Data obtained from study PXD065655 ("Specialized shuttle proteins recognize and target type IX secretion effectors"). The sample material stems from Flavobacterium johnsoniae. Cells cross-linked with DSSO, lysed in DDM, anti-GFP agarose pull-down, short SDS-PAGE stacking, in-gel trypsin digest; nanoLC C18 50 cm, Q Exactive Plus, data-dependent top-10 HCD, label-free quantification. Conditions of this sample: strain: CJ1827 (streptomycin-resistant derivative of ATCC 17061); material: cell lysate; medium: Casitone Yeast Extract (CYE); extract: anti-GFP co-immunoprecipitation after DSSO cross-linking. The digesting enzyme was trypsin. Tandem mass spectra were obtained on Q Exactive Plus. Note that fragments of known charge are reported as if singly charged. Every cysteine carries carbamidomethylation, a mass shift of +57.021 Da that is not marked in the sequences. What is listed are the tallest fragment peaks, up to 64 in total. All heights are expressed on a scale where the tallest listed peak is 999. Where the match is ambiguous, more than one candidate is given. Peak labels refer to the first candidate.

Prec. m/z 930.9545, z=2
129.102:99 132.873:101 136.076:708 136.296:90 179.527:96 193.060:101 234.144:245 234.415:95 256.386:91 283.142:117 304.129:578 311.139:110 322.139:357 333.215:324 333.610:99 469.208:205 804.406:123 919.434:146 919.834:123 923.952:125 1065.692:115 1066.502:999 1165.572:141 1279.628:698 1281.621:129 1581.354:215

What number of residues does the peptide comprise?
Residue count: 16.

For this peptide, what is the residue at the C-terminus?
Lysine [K].

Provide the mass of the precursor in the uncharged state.
First m/z − 1.00728, then × 2: 1859.894 Da.

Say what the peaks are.
mz,ion
129.102,y1-18
136.076,imm Y
234.144,y2
283.142,internal YF-28
304.129,b3-18
311.139,internal YF
322.139,b3
333.215,y3
469.208,b4
804.406,y7
919.434,y8
1066.502,y9
1165.572,y10
1279.628,y11

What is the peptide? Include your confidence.
GTYFINVFDNDELVSK
Match confidence: 0.99
Alternatives: -

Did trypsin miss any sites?
None were missed.

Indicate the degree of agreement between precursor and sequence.
The calculated m/z is 930.9543, so the error is +0.2 ppm.

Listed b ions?
b3 and b4.

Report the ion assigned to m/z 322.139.
That peak, m/z 322.139, is b3: the first 3 residues (GTY), charge 1+.